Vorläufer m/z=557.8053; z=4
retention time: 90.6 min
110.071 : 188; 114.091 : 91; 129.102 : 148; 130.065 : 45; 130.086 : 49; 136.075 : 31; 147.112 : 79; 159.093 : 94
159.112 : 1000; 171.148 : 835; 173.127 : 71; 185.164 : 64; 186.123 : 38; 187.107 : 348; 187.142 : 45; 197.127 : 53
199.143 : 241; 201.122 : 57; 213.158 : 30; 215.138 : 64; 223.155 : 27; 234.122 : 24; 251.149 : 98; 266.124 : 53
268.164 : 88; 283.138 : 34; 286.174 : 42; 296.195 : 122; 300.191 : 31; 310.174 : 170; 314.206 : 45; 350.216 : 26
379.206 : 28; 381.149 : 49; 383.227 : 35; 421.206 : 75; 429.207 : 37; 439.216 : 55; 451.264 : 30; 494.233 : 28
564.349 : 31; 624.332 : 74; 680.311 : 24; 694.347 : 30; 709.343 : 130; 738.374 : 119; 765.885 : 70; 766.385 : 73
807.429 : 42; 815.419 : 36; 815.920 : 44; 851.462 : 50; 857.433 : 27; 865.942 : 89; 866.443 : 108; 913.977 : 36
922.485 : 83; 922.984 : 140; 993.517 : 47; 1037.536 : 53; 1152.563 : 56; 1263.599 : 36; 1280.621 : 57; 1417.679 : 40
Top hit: VVSVLTVLHQDWLNGKEYK (99%)
Mods: none; Theoretical neutral mass: 2227.2001 Da; Mass error: -3.6 ppm; Matched intensity: 93%; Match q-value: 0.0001; Observed mass: 2227.192 Da
Marked peaks:
ion	m/z
internal-VS-CO	159.112
a2+	171.148
internal-VS	187.107
b2+	199.143
imm. H	110.071
y2+	310.174
y1-H2O+	129.102
y15++ iso1	922.984
y11++	709.343
internal-VLT-H2O	296.195
y6+	738.374
y14++ iso1	866.443
internal-LH	251.149
imm. W	159.093
y14++	865.942
b3-H2O+	268.164
y15++	922.485
y1+	147.112
y3-H2O+	421.206
y5+	624.332
y12++ iso1	766.385
internal-TV-CO	173.127
y12++	765.885
internal-LT	215.138
internal-VL-CO	185.164
internal-TV	201.122
y10+	1280.621
y9+	1152.563
y3+	439.216
internal-HQ	266.124
y8+	1037.536
internal-LT-H2O	197.127
y7+	851.462
y1-NH3+	130.086
internal-HQD	381.149
internal-VLT	314.206
internal-LT-CO	187.142
y13++ iso1	815.920
b3+	286.174
y11+	1417.679
internal-GK	186.123
internal-NGKE	429.207
y13++	815.419
y10-NH3+	1263.599
y15-NH3++	913.977
internal-SVL	300.191
imm. Y	136.075
internal-TVLH	451.264
internal-VL	213.158
internal-LHQD	494.233
internal-LHQ	379.206
y14-NH3++	857.433
internal-LH-CO	223.155
internal-VLH	350.216

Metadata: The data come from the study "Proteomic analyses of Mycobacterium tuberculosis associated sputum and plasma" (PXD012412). Species in the dataset: Mycobacterium tuberculosis and Homo sapiens. Sample conditions: extract: FASP tryptic digest. Digested with trypsin. These are HCD spectra acquired on Q Exactive.